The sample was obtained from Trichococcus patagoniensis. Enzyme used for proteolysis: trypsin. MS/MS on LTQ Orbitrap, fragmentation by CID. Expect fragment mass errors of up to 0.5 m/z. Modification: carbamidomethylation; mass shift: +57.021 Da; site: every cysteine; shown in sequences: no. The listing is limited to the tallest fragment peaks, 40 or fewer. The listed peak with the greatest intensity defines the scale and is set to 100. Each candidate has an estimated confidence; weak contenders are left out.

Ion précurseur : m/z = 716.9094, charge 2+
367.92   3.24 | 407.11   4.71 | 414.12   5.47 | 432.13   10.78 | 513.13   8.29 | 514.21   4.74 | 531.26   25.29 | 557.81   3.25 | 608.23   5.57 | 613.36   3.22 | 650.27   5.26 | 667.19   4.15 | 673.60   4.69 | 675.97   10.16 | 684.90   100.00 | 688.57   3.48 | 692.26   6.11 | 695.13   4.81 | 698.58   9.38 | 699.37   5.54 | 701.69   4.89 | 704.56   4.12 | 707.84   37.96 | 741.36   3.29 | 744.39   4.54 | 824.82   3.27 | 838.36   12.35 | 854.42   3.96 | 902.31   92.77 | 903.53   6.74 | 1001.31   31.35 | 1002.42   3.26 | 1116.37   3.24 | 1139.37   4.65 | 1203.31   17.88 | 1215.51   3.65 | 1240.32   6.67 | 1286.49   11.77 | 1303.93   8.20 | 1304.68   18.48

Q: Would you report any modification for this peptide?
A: Yes. Present: oxidation on M9.

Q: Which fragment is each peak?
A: y4 or b4 (432.13); b5-H2O (513.13); b5 (531.26); y6 (692.26); p-H2O++ (707.84); b7 (741.36); b8 (854.42); y8 (902.31); y9 or b9 (1001.31); y10 (1116.37); y11 (1203.31); b11 (1215.51); b12 (1286.49); y12 (1304.68)

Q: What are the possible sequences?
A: KTSDVPIIM(ox)LTAK (prob. 99%)

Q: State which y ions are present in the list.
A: y6, y8, y10, y11 and y12.

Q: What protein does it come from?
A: Transcriptional regulatory protein WalR (C8U37_11756, A0A2T5IF72), residues 69 to 81.

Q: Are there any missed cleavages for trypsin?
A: The peptide has 1, after K1.